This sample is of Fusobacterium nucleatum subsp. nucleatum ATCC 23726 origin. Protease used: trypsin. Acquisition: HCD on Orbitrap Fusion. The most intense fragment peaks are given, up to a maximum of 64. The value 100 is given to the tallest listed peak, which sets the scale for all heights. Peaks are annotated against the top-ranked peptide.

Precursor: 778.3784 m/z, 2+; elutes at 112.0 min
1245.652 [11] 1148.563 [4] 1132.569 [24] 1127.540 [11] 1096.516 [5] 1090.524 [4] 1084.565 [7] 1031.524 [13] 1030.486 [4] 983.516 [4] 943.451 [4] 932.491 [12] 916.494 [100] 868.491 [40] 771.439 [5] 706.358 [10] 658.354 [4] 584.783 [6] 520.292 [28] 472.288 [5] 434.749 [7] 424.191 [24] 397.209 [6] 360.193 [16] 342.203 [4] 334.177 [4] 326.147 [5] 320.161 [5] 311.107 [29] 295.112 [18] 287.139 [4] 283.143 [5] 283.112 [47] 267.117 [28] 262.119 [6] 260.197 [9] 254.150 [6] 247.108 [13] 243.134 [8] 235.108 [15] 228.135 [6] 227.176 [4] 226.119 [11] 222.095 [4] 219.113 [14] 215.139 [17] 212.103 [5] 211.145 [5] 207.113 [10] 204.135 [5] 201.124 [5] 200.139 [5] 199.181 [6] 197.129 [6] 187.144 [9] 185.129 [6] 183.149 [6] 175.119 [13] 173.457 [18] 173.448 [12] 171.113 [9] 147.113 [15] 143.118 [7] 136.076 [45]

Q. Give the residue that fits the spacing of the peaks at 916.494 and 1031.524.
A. Observed difference: 115.030. Matching residue: aspartate (D). Residue mass: 115.027.

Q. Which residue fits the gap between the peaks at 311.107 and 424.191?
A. The gap is 113.084, which matches leucine or isoleucine (L/I), residue mass 113.084.

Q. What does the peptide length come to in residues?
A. It has 13 residues.

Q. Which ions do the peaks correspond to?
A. 175.119 (y_1); 520.292 (y_4); 706.358 (y_6); 916.494 (y_8); 1031.524 (y_9); 1132.569 (y_10); 1245.652 (y_11); 311.107 (b_2); 424.191 (b_3); 247.108 (b_2-CH4SO); 360.193 (b_3-CH4SO); 283.112 (a_2); 183.149 (int. PI-CO); 185.129 (int. IA); 187.144 (int. LT-CO); 197.129 (int. LT-H2O); 211.145 (int. PI); 215.139 (int. LT); 397.209 (int. DPIA); 136.076 (imm Y)

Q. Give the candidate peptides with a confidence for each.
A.
  M[Oxidation]YLTDPIADMLTR - secure

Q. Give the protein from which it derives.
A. Small ribosomal subunit protein uS8 (rpsH, Q8RIH0), residues 1 to 13.

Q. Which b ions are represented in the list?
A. b2 and b3.